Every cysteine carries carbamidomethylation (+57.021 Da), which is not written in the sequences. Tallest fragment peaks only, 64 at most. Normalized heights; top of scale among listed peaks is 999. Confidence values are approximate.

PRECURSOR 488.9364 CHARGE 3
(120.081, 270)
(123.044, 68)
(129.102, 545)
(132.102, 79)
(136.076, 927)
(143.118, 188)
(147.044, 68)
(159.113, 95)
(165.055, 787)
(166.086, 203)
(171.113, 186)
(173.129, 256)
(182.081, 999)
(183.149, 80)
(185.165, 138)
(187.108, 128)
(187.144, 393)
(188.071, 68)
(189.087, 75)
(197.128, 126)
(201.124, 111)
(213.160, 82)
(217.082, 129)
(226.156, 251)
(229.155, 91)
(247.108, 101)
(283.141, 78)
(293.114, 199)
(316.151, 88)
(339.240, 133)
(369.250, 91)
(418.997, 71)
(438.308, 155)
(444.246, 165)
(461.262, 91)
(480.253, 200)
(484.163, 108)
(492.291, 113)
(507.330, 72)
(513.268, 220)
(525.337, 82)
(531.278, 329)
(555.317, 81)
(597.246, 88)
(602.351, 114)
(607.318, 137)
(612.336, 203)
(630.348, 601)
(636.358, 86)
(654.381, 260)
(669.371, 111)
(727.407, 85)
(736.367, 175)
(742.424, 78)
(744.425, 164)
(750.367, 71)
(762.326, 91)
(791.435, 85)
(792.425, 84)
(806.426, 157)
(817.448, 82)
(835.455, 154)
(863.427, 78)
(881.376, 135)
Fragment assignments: imm(Y) = 136.076 | y1 = 182.081 | y2-18 = 293.114 | internal SVE = 316.151 | internal PKL = 339.240 | internal VPKL = 438.308 | b4 = 444.246 | b5-18 = 513.268 | internal PKLVS = 525.337 | b5 = 531.278 | a6 = 602.351 | b6-18 = 612.336 | b6 = 630.348 | internal PKLVSE = 654.381 | b7 = 727.407 | y7-18 = 817.448 | y7 = 835.455
Proposed peptides:
- KSVESVPKLVSEY, probability 90%
Formula: C66H109N15O22; Mass error: +0.1 ppm; Share of listed intensity explained: 41%; Bond coverage: 5 of 12; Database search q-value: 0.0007; Protein: Alcohol dehydrogenase class-3 (ADH5, P11766); Location: 323-335; Organism: Homo sapiens

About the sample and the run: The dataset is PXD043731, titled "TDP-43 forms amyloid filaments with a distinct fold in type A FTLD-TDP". Organism(s): Homo sapiens. The proteins were cleaved with chymotrypsin. The fragmentation method was HCD, and the measurements were made on Orbitrap Eclipse.